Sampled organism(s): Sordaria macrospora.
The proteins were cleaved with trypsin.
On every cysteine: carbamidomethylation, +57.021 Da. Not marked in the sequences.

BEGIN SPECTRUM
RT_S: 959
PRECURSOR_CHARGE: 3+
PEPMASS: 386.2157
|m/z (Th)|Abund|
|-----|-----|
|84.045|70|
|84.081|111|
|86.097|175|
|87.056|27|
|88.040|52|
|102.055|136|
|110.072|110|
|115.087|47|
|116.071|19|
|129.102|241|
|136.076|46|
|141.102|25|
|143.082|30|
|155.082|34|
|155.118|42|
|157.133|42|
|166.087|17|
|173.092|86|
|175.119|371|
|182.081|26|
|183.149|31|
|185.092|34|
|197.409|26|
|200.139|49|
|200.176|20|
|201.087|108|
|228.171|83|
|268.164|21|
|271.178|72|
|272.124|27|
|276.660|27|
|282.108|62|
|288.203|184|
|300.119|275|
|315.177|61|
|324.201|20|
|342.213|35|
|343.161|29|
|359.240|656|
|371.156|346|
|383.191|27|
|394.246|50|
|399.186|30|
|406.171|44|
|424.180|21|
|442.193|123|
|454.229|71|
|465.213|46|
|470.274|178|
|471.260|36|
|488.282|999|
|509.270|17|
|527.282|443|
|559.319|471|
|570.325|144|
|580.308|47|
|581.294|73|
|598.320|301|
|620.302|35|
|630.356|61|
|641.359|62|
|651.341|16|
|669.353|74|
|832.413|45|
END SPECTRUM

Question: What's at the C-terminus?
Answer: R (arginine).

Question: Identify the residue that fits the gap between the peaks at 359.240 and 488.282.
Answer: gap=129.042; residue=glutamate (E); residue mass=129.043

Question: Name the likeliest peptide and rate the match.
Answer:
1) KVPSDAAEALR [firm]

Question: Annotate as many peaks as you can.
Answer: 84.045 immonium E-H2O; 84.081 immonium K-NH3; 86.097 immonium L/I; 88.040 immonium D; 102.055 immonium E; 115.087 internal-AA-CO; 143.082 internal-AA; 173.092 internal-AE-CO; 175.119 y1; 185.092 internal-PS; 200.176 a2; 201.087 internal-AE; 228.171 b2; 271.178 y2-NH3; 272.124 internal-AAE; 282.108 internal-PSD-H2O; 288.203 y2; 300.119 internal-PSD; 342.213 y3-NH3; 343.161 internal-AAEA; 359.240 y3; 371.156 internal-PSDA; 394.246 b4-H2O; 399.186 internal-VPSD; 442.193 internal-PSDAA; 470.274 y4-H2O; 471.260 y4-NH3; 488.282 y4; 509.270 b5-H2O; 527.282 b5; 559.319 y5; 570.325 a6; 580.308 b6-H2O; 581.294 b6-NH3; 598.320 b6; 630.356 y6; 641.359 a7; 651.341 b7-H2O; 669.353 b7; 832.413 y8

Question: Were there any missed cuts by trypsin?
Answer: The peptide has 1, after K1.

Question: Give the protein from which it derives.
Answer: Rab GDP dissociation inhibitor (SMACR_01701, A0A8S9A132), residues 128 to 138.